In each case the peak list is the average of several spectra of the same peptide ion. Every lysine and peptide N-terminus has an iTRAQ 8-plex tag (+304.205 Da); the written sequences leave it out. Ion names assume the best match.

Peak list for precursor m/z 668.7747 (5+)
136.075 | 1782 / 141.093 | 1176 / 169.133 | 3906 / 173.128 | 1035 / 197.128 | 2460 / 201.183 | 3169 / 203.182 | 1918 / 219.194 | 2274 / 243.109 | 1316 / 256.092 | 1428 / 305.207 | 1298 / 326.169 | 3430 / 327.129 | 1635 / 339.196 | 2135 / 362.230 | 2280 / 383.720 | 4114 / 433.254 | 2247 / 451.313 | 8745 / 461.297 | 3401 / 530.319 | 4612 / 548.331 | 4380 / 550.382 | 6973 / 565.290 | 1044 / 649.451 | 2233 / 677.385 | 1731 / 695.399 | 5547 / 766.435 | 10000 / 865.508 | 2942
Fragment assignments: 451.313 [y1+], 550.382 [y2+], 649.451 [y3+], 362.230 [b1+], 461.297 [b2+], 548.331 [b3+], 695.399 [b4+], 766.435 [b5+], 865.508 [b6+], 530.319 [b3-H2O+], 677.385 [b4-H2O+], 169.133 [internal PV-CO], 197.128 [internal PV], 243.109 [internal NQ], 326.169 [internal PVE], 339.196 [internal LGAP], 305.207 [tag ion]
Assignment: GVSFAVADASILGAPVESMTLNQQVVK
Posterior probability: 90%
PTMs: only the fixed ones
Calculated mass: 3338.8369 Da
Protein's organism: Arabidopsis thaliana
Residues the ladder does not order: A7-Q24

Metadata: Sample organism: Arabidopsis thaliana. Fragmentation | HCD.